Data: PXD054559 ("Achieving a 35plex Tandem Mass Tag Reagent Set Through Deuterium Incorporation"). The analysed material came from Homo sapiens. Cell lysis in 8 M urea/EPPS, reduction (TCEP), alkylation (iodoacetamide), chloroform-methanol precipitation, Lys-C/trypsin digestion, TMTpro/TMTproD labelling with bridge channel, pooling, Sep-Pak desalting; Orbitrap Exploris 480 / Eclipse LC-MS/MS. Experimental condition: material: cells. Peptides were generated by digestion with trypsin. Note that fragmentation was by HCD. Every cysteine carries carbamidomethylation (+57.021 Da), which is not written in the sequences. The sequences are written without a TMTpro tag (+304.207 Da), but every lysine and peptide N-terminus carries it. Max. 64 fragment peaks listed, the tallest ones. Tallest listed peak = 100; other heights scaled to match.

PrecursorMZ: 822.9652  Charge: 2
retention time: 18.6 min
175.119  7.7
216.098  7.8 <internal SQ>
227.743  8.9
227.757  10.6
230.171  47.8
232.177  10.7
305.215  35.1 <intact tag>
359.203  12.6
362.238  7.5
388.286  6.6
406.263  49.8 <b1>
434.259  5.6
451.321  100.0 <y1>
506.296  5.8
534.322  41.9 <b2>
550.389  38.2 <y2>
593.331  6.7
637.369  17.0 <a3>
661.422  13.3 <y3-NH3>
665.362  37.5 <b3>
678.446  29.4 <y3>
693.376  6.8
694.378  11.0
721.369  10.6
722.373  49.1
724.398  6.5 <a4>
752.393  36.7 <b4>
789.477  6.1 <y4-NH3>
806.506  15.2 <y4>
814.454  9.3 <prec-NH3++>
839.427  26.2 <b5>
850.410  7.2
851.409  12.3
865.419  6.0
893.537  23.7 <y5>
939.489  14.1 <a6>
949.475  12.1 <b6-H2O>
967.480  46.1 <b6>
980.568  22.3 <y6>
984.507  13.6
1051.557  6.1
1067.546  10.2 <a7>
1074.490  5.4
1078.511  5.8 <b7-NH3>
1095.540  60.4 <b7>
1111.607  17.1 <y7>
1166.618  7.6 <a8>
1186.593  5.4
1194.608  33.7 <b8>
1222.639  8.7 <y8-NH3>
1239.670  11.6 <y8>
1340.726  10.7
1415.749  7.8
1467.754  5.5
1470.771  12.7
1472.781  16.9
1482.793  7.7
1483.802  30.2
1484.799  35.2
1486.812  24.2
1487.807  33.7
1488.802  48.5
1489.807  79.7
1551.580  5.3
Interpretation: TQMSSQQVK
Match probability: 99%
Competing matches: nothing close
Modifications: only the fixed ones; Chemical formula: C57[13C]14H123N15[15N]4O22S; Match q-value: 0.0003; Observed mass: 1643.916 Da